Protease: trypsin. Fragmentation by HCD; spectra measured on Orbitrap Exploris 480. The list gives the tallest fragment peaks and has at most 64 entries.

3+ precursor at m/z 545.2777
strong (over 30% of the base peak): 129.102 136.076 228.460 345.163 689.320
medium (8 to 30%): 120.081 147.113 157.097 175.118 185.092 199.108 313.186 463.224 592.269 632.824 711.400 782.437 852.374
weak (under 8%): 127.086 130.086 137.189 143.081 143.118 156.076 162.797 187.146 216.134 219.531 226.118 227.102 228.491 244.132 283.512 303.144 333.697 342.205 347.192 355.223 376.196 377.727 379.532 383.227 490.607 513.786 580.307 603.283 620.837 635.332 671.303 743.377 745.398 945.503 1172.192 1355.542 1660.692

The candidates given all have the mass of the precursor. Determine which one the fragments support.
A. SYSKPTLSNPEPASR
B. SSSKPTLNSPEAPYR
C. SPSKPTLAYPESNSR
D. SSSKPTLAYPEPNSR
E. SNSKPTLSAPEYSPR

The peptide is SPSKPTLAYPESNSR (C). Totals of matched b and y ions: 1 for A, 2 for B, 11 for C, 3 for D and 1 for E.

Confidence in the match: 0.99
Fragment annotation: y1 175.12; y3 376.20; y4 463.22; y5 592.27; y6 689.32; y6++ 345.16; y7 852.37; b2 185.09; b7 711.40; b8 782.44; b9 945.50; y6-H2O 671.30; b6-H2O 580.31; a2 157.10; a3 244.13; internal PT 199.11; internal SK 216.13; internal PE 227.10; internal PSK 313.19; internal PTLA 383.23; imm Y 136.08